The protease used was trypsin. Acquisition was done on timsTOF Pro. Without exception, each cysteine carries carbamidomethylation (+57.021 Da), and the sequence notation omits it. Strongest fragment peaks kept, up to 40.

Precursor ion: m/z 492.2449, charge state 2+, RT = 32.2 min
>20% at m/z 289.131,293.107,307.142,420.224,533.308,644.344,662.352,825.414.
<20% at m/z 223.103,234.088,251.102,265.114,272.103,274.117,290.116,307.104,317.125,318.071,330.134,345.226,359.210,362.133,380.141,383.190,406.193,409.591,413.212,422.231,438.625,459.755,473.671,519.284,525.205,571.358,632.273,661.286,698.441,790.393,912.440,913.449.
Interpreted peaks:
internal SY	251.102
y2-H2O	289.131
y2-NH3	290.116
y2	307.142
internal SYE-H2O	362.133
internal SYE	380.141
internal YEL	406.193
y6^2	413.212
y3	420.224
y4	533.308
y5-H2O	644.344
y5	662.352
y6	825.414
y7	912.440
Interpretation: ASYELLCK (99%)
Formula: C43H70N10O14S; Precursor mass error: -4.2 ppm; Explained intensity: 72%; Bonds covered: 6 of 7; Measured neutral mass: 982.475 Da